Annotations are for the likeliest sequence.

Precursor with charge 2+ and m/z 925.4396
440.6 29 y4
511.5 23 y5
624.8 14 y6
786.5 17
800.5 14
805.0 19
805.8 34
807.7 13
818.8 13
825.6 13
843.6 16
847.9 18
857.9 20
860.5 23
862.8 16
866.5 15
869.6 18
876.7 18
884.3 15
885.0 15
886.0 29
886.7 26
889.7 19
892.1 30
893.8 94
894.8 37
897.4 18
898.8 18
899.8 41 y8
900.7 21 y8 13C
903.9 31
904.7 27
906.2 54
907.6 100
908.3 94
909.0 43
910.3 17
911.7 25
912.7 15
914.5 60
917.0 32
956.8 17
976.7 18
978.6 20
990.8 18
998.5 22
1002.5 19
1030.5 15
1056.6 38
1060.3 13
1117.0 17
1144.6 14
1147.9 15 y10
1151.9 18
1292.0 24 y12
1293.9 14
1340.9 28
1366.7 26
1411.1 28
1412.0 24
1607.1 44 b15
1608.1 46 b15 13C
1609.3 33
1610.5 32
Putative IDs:
* IQSDDGSM[Oxidation]TM[Oxidation]QLAPVPK: 0.90
Molecular formula: C76H128N20O29S2 | Calculated mass: 1848.8598 Da | Precursor mass error: +2.6 ppm | Share of listed intensity explained: 15% | Bonds covered: 7 of 16

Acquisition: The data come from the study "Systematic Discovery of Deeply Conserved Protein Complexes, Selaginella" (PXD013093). organism=Selaginella moellendorffii. The sample: run type: fraction series; material: green tissue; extract: native protein extract, size exclusion chromatography; fraction: SEC fraction 23. For digestion, trypsin was used. MS instrument: Orbitrap Fusion Lumos. MS2 resolution: low (0.5 m/z tolerance).